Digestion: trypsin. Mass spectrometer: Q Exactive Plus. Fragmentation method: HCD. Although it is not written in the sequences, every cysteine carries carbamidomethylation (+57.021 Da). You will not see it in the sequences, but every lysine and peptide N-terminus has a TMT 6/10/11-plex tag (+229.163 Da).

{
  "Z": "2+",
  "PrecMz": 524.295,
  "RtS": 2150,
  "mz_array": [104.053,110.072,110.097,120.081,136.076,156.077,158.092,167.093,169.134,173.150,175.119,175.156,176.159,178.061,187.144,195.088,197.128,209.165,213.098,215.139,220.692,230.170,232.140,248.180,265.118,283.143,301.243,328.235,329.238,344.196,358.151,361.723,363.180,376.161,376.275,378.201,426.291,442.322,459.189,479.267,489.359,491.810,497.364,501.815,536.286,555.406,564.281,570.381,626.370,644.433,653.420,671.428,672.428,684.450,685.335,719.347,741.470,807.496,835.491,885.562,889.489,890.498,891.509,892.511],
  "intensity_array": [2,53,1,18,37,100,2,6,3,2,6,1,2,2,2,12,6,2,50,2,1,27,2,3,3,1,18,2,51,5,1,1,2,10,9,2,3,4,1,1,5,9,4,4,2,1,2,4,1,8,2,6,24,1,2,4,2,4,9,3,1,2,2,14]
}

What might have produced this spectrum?
- VPVFYGH	90%

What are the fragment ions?
Imm-H: 110.072
Imm-F: 120.081
Imm-Y: 136.076
y1+: 156.077
int PV-CO: 169.134
y2-H2O+: 195.088
int PV: 197.128
y2+: 213.098
tag ion: 230.170
a1+: 301.243
b1+: 329.238
int PVF: 344.196
y3-H2O+: 358.151
y3+: 376.161
b2+: 426.291
a3+: 497.364
int PVFYG: 564.281
a4+: 644.433
b4+: 672.428
y6+: 719.347
a5+: 807.496
b5+: 835.491
b6+: 892.511

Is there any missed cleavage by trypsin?
None were missed.

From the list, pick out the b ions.
b1, b2, b4, b5 and b6.

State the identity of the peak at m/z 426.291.
m/z 426.291 is b2+: the first 2 residues (VP), charge 1+.

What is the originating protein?
Aspartate-semialdehyde dehydrogenase (asd, A0A6P1ZPW2), residues 238 to 244.